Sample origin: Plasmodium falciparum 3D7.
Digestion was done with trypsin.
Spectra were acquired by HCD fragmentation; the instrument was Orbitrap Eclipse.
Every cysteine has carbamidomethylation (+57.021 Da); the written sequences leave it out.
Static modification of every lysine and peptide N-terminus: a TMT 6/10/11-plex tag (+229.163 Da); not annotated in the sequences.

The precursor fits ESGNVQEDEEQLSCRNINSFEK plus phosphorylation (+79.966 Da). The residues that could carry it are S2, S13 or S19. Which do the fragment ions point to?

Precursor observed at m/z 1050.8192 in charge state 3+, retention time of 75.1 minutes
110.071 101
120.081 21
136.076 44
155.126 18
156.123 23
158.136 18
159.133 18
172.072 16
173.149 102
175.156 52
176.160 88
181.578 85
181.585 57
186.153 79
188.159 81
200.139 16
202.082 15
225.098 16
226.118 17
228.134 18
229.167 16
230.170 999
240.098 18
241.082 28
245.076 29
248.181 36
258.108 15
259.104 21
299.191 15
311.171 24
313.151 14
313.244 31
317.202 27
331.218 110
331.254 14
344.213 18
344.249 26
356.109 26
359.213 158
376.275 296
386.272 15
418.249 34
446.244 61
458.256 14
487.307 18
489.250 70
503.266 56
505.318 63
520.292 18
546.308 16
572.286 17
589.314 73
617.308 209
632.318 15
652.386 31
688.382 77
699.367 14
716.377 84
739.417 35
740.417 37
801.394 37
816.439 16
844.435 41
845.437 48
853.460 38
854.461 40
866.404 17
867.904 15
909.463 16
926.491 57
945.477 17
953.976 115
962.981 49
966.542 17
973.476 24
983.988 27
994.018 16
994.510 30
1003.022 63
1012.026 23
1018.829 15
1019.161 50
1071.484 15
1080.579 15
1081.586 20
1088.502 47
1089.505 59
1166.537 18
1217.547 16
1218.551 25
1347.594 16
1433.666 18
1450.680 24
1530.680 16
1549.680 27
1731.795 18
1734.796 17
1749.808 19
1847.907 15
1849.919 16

The answer is S13, corresponding to ESGNVQEDEEQLS[Phospho]CRNINSFEK. What is seen for y4 at 739.417, y5 at 853.460 and y6 at 966.542 fits S13 and does not fit S19. There is a fit between b2 at 446.244, b4 at 617.308 and b5 at 716.377 and S13, and none between b2 at 446.244, b4 at 617.308 and b5 at 716.377 and S2.

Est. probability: 0.99
Peak assignments: 120.081 (imm. F); 230.170 (cleaved tag); 259.104 (internal SGN); 331.218 (a1); 359.213 (b1); 376.275 (y1); 418.249 (a2); 446.244 (b2); 487.307 (y2-H2O); 503.266 (b3); 505.318 (y2); 589.314 (a4); 617.308 (b4); 652.386 (y3); 688.382 (a5); 716.377 (b5); 739.417 (y4); 816.439 (a6); 844.435 (b6); 853.460 (y5); 854.461 (y5 M+1); 945.477 (a7); 966.542 (y6); 973.476 (b7); 1071.484 (b8-NH3); 1080.579 (y7); 1081.586 (y7 M+1); 1088.502 (b8); 1089.505 (b8 M+1); 1217.547 (b9)